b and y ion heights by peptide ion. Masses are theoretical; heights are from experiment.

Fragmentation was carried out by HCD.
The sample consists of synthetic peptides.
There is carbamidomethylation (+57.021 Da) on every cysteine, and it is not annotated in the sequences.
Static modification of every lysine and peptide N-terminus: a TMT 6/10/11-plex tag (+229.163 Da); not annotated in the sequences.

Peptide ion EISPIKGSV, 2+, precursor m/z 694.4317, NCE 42
359.213[100] = b(1)
559.329[45] = b(3)
472.297[41] = b(2)
619.398[30] = y(4)
829.534[27] = y(6)
916.567[15] = y(7)
769.466[13] = b(5)
563.865[9] = b(6)++
1029.651[7] = y(8)
592.376[5] = b(7)++
515.329[4] = y(8)++
635.892[4] = b(8)++
656.382[4] = b(4)
732.482[3] = y(5)

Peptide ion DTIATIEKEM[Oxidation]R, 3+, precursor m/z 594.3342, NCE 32
730.424[100] = b(9)++
175.119[30] = y(1)
731.414[29] = b(5)
630.366[18] = b(4)
665.903[18] = b(8)++
559.329[17] = b(3)
322.154[14] = y(2)
345.197[11] = b(1)
973.540[11] = b(7)
803.942[10] = b(10)++
446.245[9] = b(2)
718.903[8] = y(10)++
404.731[6] = y(4)++
844.498[6] = b(6)
576.318[4] = y(7)++
611.837[3] = y(8)++
668.379[2] = y(9)++

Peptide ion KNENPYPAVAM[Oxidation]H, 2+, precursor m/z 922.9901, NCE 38
156.077[100] = y(1)
602.840[81] = b(6)++
944.557[68] = b(4)
686.885[54] = b(8)++
1204.673[35] = b(6)
736.419[23] = b(9)++
830.514[22] = b(3)
587.428[17] = b(1)
374.149[16] = y(3)
771.938[16] = b(10)++
303.112[13] = y(2)
641.308[13] = y(6)
1041.609[13] = b(5)
1372.763[13] = b(8)
701.471[11] = b(2)
1542.868[9] = b(10)
651.366[8] = b(7)++
1471.831[8] = b(9)
473.218[7] = y(4)